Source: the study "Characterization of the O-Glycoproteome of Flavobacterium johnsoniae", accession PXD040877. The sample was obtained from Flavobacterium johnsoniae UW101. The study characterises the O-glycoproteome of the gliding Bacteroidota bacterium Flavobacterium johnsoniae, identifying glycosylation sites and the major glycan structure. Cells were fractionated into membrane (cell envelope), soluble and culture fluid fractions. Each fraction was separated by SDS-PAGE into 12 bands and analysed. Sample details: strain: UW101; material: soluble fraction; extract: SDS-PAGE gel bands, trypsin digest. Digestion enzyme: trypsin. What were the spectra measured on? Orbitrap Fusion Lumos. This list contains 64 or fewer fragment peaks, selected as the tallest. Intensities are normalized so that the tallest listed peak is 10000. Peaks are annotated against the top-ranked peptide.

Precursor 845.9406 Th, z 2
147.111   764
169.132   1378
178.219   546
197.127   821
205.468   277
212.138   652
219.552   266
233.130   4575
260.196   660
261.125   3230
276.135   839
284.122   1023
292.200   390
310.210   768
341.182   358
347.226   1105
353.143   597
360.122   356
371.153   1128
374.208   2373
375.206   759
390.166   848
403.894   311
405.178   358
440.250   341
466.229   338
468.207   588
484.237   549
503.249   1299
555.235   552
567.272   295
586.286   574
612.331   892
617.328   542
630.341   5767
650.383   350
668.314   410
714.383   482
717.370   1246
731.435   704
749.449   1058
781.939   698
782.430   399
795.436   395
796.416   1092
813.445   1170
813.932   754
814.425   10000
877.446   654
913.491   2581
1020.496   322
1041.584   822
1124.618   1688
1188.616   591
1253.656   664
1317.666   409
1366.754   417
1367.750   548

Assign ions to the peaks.
147.111 is y1, 260.196 is y2, 347.226 is y3, 630.341 is y6, 717.370 is y7, 814.425 is y8, 913.491 is y9, 1041.584 is y10, 1188.616 is y11, 1317.666 is y12, 261.125 is b2, 374.208 is b3, 503.249 is b4, 877.446 is b7, 612.331 is y6-H2O, 796.416 is y8-H2O, 1124.618 is y11-CH4SO, 1253.656 is y12-CH4SO, 1366.754 is y13-CH4SO, 197.127 is b2-CH4SO, 310.210 is b3-CH4SO, 586.286 is b5-CH4SO, 714.383 is b6-CH4SO, 813.445 is b7-CH4SO, 233.130 is a2, 813.932 is precursor-CH4SO²⁺, 276.135 is M[Oxidation]K internal, 284.122 is PGE internal, 371.153 is SPGE internal, 375.206 is M[Oxidation]KV internal, 390.166 is LEM[Oxidation] internal, 405.178 is EM[Oxidation]K internal, 468.207 is PSPGE internal, 484.237 is PGESI internal, 555.235 is PSPGES internal, 1367.750 is y13-CH4SO isotope

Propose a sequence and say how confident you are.
M[Oxidation]ILEM[Oxidation]KVPSPGESIK
Confidence in the match: high, 90%

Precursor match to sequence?
Theory gives m/z 845.9413; the error is then -0.9 ppm.

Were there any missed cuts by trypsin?
Missed cleavage count: 1; located after K6.

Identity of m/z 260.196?
Identity of m/z 260.196: y2 - the last 2 residues (IK), charge 1+.

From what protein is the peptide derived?
Dihydrolipoyllysine-residue succinyltransferase component of 2-oxoglutarate dehydrogenase complex (Fjoh_1255, A5FKI1), residues 1 to 15.